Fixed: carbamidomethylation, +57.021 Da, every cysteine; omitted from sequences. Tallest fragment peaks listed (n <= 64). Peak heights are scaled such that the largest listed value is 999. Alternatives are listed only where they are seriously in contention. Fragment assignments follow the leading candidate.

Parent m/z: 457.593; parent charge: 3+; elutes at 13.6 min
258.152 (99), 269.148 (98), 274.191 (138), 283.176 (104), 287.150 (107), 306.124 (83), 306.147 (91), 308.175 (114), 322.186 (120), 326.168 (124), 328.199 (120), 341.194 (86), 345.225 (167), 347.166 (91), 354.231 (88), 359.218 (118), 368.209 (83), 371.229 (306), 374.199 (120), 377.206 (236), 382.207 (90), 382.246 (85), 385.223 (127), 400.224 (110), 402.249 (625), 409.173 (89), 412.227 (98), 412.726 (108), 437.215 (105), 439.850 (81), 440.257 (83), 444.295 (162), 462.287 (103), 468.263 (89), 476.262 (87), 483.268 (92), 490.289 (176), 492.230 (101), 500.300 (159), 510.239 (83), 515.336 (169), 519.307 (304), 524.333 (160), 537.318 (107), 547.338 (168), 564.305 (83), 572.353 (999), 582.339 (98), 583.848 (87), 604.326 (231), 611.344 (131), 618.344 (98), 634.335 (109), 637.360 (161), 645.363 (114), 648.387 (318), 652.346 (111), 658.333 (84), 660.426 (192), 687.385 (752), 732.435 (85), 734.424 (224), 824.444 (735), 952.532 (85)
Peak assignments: 572.353 is y5, 687.385 is y6, 824.444 is y7, 402.249 is y3, 515.336 is y4, 274.191 is y2, 385.223 is y3-NH3, 412.726 is y7^2+, 306.147 is b3, 468.263 is y8-NH3^2+, 476.262 is b9-H2O^2+, 952.532 is y8
Candidate: FGTIKHDGIQVR
Est. probability: 0.99
Mods: none; Intensity explained: 37%; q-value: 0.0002; Order not fixed by the main ion series: F1-T3, V11-R12

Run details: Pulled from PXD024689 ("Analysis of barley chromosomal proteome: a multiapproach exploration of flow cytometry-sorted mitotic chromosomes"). The origin of the sample is Hordeum vulgare. Experimental condition: strain: Morex. The protein sample was treated with trypsin for digestion. MS used: maXis.